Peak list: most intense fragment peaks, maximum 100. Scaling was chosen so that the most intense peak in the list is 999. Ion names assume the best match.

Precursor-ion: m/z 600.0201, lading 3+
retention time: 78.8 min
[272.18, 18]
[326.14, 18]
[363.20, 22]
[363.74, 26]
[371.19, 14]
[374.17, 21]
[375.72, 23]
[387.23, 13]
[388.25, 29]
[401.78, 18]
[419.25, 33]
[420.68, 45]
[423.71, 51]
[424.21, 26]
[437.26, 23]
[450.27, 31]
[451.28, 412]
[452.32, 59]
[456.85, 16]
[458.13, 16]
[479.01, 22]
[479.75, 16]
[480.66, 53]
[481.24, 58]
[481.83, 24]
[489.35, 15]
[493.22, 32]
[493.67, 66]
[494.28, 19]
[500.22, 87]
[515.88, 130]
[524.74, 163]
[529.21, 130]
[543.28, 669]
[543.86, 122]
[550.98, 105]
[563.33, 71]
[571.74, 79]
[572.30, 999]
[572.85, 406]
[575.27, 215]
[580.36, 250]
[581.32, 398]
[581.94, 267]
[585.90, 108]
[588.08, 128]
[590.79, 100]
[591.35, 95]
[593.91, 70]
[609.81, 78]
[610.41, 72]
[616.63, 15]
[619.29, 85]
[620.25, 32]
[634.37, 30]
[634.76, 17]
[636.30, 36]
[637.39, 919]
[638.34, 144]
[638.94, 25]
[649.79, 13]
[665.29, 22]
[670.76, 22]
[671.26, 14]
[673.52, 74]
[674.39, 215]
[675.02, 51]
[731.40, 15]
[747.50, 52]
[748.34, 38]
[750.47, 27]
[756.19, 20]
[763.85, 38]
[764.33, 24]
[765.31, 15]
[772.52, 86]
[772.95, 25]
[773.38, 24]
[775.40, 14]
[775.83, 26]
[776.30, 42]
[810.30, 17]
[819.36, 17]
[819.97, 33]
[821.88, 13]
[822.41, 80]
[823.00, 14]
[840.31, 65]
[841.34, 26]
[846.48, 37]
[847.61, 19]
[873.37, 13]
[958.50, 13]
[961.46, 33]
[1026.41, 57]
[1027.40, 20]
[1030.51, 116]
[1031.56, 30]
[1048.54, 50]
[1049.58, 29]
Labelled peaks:
451.28 → y1
580.36 → y2
637.39 → y3
750.47 → y4
419.25 → y5^2+
590.79 → y8^2+
747.50 → b4
846.48 → b5
961.46 → b6
1048.54 → b7
524.74 → b7^2+
581.32 → b8^2+
674.39 → b10^2+
619.29 → y3-18
1030.51 → b7-18
515.88 → b7-18^2+
572.30 → b8-18^2+
452.32 → y1 M+1
620.25 → y3-18 M+1
638.34 → y3 M+1
847.61 → b5 M+1
1031.56 → b7-18 M+1
1049.58 → b7 M+1
Suggested sequence: [TMTpro]-SLLEVDSIGEK[TMTpro] [99%]
PTMs: a TMTpro tag on the N-terminus and a TMTpro tag on K11 | Molecular formula: C67[13C]14H138N14[15N]4O26 | Theoretical neutral mass: 1797.0381 Da | Share of listed intensity explained: 49% | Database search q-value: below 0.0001 | From protein: Putative cytochrome P450 (KY5_5349, A0A291QFR4) | Protein positions: 165-175 | Neutral mass: 1797.038 Da | Order taken from the database: S1-L3

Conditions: Material from Streptomyces formicae was analysed. Experimental condition: material: whole-cell biomass; medium: SFM agar; time: 5 days growth. Protease for the digest: trypsin. The instrument was Orbitrap Eclipse, and the fragmentation method was CID. Fragment m/z values are accurate only to about 0.5.